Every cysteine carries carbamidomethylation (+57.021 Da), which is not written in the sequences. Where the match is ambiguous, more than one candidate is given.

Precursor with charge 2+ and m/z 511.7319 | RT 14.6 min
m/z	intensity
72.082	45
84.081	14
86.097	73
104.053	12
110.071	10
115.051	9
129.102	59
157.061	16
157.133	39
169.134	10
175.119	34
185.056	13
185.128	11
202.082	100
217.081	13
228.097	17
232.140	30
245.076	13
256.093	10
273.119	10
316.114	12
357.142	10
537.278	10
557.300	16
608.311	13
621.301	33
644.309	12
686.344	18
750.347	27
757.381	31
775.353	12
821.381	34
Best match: SNAEEM(+15.99)LGR - very high
Elemental formula: C39H67N13O17S
Mass error: -0.6 ppm
Explained intensity: 58%
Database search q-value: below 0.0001
Protein match: Succinate--CoA ligase [ADP-forming] subunit beta (sucC, B8GYZ1)
Protein positions: 81-89
Observed mass: 1021.449 Da
Stretches of unproven order: S1-N2, E5-L7
Peak annotations: 86.10 = immonium L/I | 104.05 = immonium M | 175.12 = y1 | 185.06 = b2-NH3 | 202.08 = b2 | 232.14 = y2 | 256.09 = b3-NH3 | 273.12 = b3 | 557.30 = y5-CH4SO | 621.30 = y5 | 686.34 = y6-CH4SO | 750.35 = y6 | 757.38 = y7-CH4SO | 821.38 = y7

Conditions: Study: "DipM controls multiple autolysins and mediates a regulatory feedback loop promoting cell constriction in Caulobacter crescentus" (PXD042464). Organism of origin: Caulobacter vibrioides. The sample: strain: NA1000 derivative; material: cells; extract: anti-FLAG co-immunoprecipitation after formaldehyde crosslinking. Cleavage enzyme: trypsin. The instrument was Q Exactive Plus, and the fragmentation method was HCD.